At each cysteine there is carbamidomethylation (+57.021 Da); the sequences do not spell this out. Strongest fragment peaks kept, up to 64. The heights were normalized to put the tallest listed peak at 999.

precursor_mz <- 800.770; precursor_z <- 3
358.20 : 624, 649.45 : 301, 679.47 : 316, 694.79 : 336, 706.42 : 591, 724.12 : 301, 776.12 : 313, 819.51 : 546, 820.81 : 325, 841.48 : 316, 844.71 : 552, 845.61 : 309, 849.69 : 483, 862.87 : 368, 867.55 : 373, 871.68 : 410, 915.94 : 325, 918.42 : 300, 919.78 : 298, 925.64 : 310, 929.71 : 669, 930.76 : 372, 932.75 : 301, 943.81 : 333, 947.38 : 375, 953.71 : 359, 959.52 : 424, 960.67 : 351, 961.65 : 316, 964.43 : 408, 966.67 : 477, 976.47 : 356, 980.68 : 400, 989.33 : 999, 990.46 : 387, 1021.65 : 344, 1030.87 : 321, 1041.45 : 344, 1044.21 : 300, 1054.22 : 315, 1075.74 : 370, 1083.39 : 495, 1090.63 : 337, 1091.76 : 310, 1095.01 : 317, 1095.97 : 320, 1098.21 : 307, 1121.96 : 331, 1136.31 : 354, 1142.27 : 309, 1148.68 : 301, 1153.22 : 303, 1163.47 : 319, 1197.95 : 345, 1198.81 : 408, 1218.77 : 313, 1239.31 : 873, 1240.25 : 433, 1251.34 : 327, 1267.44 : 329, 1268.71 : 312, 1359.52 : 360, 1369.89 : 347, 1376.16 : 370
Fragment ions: y3 +PNK = 358.20, y6 +FGS = 649.45, y7 +G = 706.42, y8 +I = 819.51, y17(2+) = 915.94, b9 = 980.68, b8 or y16(2+) = 867.55
Sequence: LITNQPSIIICNTIIGFGSPNK - 90%
Calculated mass: 2399.2883 Da; Share of listed intensity explained: 13%; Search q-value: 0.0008; Measured neutral mass: 2399.288 Da; Stretches of unproven order: L1-Q5, P6-I9, I10-I14, F17-S19, P20-K22

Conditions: The sample was prepared from Buchnera aphidicola str. APS (Acyrthosiphon pisum). Tests a procedure to isolate flagellum basal body complexes from the membrane of the aphid endosymbiont Buchnera aphidicola. Samples were taken at five successive purification steps (lysate, pH 10, first spin, third spin, final pellet) and analysed by proteomics to follow the enrichment of flagellum-related proteins. The sample: strain: APS (symbiont of Acyrthosiphon pisum); material: Buchnera cells isolated from pea aphids; host: Acyrthosiphon pisum line LSR1, 4th instar. Peptides were produced with trypsin as the protease. The mass spectrometer used for acquisition was Orbitrap Fusion. Fragment tolerance: 0.5 m/z.